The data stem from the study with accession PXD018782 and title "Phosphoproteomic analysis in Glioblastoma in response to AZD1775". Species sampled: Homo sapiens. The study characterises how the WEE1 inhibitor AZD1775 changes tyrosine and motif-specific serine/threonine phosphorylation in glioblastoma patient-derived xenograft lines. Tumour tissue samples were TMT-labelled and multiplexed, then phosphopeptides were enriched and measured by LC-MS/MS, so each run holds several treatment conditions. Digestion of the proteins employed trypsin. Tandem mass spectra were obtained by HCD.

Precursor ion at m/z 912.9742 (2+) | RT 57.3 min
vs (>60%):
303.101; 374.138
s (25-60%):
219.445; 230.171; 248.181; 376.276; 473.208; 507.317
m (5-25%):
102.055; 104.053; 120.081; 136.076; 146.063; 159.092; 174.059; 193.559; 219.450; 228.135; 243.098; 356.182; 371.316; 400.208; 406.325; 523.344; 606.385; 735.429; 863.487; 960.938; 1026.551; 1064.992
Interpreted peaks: y1 at 376.276, y2 at 507.317, y3 at 606.385, y4 at 735.429, y5 at 863.487, y6 at 1026.551, b1 at 174.059, b2 at 303.101, b3 at 374.138, b4 at 473.208, a1 at 146.063, int(NL) at 228.135, E immonium at 102.055, M immonium at 104.053, Y immonium at 136.076, whole tag at 230.171
Suggested sequence: [Acetyl]-MEAVVNLYQEVMK[TMT6plex]
Certainty: 99%
Molecular formula: C78[13C]4H134N17[15N]O24S2
Cleavages seen: 10 of 12
From protein: Very long chain fatty acid elongase 1 (ELOVL1, Q9BW60)
Neutral mass: 1823.934 Da